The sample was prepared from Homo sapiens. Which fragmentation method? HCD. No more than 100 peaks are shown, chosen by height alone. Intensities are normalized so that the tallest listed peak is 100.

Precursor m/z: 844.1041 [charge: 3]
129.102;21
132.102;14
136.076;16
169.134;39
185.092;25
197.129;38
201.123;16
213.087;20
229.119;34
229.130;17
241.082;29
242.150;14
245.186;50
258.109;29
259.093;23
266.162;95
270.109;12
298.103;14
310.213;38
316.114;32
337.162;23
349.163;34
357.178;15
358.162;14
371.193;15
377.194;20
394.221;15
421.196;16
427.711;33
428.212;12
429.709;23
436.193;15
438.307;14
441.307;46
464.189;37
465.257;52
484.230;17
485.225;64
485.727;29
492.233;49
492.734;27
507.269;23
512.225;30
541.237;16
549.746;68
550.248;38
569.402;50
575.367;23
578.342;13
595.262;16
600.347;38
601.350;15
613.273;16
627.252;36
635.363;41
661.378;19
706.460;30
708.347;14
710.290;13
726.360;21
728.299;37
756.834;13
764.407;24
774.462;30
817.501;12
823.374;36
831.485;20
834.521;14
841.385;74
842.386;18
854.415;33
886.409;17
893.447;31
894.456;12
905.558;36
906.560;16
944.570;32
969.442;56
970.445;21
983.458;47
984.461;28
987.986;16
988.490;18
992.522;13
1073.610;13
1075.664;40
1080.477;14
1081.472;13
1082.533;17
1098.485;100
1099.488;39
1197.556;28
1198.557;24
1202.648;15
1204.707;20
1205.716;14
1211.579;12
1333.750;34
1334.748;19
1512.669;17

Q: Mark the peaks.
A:
y1: 132.10
y2: 245.19
y4: 441.31
y5: 569.40
y6: 706.46
y7: 834.52
y8: 905.56
y10: 1075.66
y11: 1204.71
y12: 1333.75
b2: 213.09
b3: 270.11
b5: 464.19
b6: 627.25
b7: 728.30
b8: 841.39
b8 2+: 421.20
b9: 969.44
b9 2+: 485.23
b10: 1098.49
b10 2+: 549.75
b11: 1197.56
b14: 1512.67
b14 2+: 756.83
y7-NH3: 817.50
b7-H2O: 710.29
b8-H2O: 823.37
b10-H2O: 1080.48
b10-NH3 2+: 541.24
a2: 185.09
a5: 436.19
internal PV-CO: 169.13
internal PV: 197.13
internal EV-CO: 201.12
internal EV: 229.12
internal EE-H2O: 241.08
internal LQ: 242.15
internal QE: 258.11
internal EE: 259.09
internal HK: 266.16
internal EEG-H2O: 298.10
internal PVL: 310.21
internal EEG: 316.11
internal AQH: 337.16
internal PGGH: 349.16
internal QEV: 357.18
internal EVE: 358.16
internal LQE: 371.19
internal QHK: 394.22
internal KPVL: 438.31
internal AQHK: 465.26
internal PGGHY: 512.23
internal PGGHYT: 613.27
Imm-Y: 136.08
b9 2+ 13C: 485.73
b10 2+ 13C: 550.25
b8 13C: 842.39
y8 13C: 906.56
b9 13C: 970.45
b10-H2O 13C: 1081.47
b10 13C: 1099.49
b11 13C: 1198.56
y11 13C: 1205.72
y12 13C: 1334.75

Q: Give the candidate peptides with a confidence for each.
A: DPGGHYTLQEVEEGLAQHKPVLL
Estimated confidence: 99%

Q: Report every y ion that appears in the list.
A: y1, y2, y4, y5, y6, y7, y8, y10, y11 and y12.

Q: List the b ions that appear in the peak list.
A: b2, b3, b5, b6, b7, b8, b9, b10, b11 and b14.

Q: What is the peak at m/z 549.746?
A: m/z 549.746 is labelled b10 2+, which refers to the first 10 residues (DPGGHYTLQE), charge 2+.